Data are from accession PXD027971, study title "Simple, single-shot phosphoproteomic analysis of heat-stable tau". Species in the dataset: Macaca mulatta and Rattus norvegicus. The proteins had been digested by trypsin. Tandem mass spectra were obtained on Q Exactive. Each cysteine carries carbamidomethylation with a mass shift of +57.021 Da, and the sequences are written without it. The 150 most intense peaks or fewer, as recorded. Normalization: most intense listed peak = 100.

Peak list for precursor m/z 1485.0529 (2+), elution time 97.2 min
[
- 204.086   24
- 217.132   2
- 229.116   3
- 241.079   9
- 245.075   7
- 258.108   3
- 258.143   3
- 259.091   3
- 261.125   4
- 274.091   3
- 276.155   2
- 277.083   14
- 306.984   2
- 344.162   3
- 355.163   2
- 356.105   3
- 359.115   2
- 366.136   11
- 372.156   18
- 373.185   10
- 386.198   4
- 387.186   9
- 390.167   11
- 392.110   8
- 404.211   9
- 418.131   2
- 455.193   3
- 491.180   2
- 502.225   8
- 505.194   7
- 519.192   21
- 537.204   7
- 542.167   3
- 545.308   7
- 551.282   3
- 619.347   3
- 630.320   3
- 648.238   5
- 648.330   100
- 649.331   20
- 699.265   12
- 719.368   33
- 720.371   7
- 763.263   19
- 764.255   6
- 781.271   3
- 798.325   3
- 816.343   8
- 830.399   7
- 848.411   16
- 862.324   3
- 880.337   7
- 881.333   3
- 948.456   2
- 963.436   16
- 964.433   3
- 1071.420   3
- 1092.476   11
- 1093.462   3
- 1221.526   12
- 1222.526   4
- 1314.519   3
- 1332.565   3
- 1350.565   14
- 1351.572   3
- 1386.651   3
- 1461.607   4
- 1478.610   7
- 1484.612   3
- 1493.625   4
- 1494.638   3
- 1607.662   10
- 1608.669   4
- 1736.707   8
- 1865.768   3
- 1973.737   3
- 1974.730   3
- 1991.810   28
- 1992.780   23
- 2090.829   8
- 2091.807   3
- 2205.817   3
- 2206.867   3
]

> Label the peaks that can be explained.
276.155 y2
404.211 y3
551.282 y4
648.330 y5
719.368 y6
848.411 y7
963.436 y8
1092.476 y9
1221.526 y10
1350.565 y11
1478.610 y12
1607.662 y13
1736.707 y14
1865.768 y15
277.083 b2
390.167 b3
537.204 b4
781.271 b6
880.337 b7
258.143 y2-H2O
386.198 y3-H2O
387.186 y3-NH3
630.320 y5-H2O
830.399 y7-H2O
1332.565 y11-H2O
1461.607 y12-NH3
1991.810 y17-H3PO4
372.156 b3-H2O
519.192 b4-H2O
648.238 b5-H2O
763.263 b6-H2O
816.343 b7-CH4SO
862.324 b7-H2O
241.079 internal EE-H2O
245.075 internal ED
258.108 internal EQ
259.091 internal EE
261.125 internal M[Oxidation]L
373.185 internal PFQ
392.110 internal M[Oxidation]ED
491.180 internal M[Oxidation]EDV
502.225 internal PFQE
505.194 internal LM[Oxidation]ED
649.331 y5+i
720.371 y6+i
881.333 b7+i
964.433 y8+i
1222.526 y10+i
1351.572 y11+i
1608.669 y13+i

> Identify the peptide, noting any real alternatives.
1. EM[Oxidation]LM[Oxidation]EDVGS[Phospho]EEEQEEEDEAPFQEK (0.99)